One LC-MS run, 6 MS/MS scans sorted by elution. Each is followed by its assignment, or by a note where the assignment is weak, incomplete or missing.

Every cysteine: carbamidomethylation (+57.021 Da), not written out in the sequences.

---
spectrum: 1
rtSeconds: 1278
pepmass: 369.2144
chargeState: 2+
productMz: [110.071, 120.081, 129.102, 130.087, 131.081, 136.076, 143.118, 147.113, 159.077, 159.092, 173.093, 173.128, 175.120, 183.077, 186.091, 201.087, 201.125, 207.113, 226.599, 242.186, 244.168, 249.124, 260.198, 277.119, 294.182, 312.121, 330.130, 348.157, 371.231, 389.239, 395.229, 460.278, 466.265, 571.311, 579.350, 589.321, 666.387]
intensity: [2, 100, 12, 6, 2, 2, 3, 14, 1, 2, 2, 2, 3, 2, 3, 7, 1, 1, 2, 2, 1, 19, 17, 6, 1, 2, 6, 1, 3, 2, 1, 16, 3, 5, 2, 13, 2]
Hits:
1. ASIATFK	95%
Mods: none; Formula: C34H56N8O10; Monoisotopic mass: 736.4119 Da; Bond coverage: 6 of 6; Protein match: Large ribosomal subunit protein uL5c (RPL5, O04603); Position in protein: 127-133; Residues the ladder does not order: none
Annotation: y1 = 147.113 | y2 = 294.182 | y3 = 395.229 | y4 = 466.265 | y5 = 579.350 | y6 = 666.387 | b2 = 159.077 | y1-H2O = 129.102 | y1-NH3 = 130.087 | a2 = 131.081 | a3 = 244.168 | AT internal = 173.093 | SI-CO internal = 173.128 | SI internal = 201.125 | TF internal = 249.124 | immonium F = 120.081

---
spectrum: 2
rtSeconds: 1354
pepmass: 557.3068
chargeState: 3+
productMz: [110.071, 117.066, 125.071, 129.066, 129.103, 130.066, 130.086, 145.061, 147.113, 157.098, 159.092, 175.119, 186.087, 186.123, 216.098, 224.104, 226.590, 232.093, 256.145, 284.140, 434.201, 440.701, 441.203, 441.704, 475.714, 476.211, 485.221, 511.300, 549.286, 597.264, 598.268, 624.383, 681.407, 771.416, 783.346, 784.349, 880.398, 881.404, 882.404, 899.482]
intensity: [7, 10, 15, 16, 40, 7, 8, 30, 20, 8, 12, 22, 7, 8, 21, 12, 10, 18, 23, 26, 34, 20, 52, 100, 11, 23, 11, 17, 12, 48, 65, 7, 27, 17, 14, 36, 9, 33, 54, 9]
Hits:
1. KADAKPSLAEEAVAAAK	60%
Annotation: y1 = 147.113 | y16^2+ = 771.416 | y1-H2O = 129.103 | y1-NH3 = 130.086

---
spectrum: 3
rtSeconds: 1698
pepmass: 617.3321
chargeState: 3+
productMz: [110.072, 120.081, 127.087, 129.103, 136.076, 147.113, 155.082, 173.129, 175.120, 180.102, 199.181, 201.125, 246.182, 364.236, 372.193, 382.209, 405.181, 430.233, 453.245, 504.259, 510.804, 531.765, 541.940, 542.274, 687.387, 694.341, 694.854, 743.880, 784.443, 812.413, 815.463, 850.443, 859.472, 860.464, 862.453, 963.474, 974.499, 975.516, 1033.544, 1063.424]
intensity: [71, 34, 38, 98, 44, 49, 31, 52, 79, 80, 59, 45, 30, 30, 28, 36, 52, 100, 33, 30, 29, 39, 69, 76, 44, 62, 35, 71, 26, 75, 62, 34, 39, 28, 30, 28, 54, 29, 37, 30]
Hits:
1. IIHVGERDDPTTVIER	90%
Mods: none; Formula: C79H132N24O27; Monoisotopic mass: 1848.9694 Da; Bond coverage: 5 of 15; Residues the ladder does not order: G5-D9, P10-E15
Annotation: y1 = 175.120 | y7 = 815.463 | y12^2+ = 694.341 | y13^2+ = 743.880 | y14^2+ = 812.413 | y14^3+ = 541.940 | b3 = 364.236 | a2 = 199.181 | immonium H = 110.072 | y14^3+ isotope = 542.274

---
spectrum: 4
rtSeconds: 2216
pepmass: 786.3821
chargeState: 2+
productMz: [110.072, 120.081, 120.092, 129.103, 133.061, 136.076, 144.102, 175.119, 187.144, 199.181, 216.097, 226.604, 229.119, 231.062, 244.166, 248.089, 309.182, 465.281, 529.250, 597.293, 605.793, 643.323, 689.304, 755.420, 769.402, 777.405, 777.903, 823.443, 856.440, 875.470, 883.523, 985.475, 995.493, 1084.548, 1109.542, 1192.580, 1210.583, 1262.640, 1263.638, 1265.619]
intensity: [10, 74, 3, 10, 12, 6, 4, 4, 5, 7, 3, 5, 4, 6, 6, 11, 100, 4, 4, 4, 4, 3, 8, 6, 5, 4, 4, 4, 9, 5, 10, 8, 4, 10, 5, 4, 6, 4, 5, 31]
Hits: no reliable match

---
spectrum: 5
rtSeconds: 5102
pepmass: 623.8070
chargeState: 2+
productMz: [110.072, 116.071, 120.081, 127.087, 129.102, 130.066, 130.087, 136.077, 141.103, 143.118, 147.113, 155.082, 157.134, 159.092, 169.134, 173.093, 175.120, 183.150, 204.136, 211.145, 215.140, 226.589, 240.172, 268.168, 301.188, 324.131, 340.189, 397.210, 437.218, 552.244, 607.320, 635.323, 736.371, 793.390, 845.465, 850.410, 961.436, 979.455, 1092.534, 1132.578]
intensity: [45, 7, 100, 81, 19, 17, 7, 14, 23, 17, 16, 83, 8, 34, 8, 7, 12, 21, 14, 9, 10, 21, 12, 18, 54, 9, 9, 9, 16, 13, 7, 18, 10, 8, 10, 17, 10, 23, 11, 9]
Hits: unidentified

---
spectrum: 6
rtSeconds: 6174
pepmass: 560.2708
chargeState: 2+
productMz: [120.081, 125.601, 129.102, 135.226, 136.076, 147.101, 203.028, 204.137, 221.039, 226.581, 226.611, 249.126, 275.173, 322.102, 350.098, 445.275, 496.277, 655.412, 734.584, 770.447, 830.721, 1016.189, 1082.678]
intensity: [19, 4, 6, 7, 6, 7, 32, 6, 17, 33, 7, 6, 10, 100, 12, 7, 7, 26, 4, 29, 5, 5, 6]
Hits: unassigned

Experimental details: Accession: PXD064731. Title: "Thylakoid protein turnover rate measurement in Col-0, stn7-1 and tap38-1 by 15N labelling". Organism(s): Arabidopsis thaliana. Protein cleavage by trypsin. Instrument and fragmentation method: Orbitrap Exploris 240, HCD.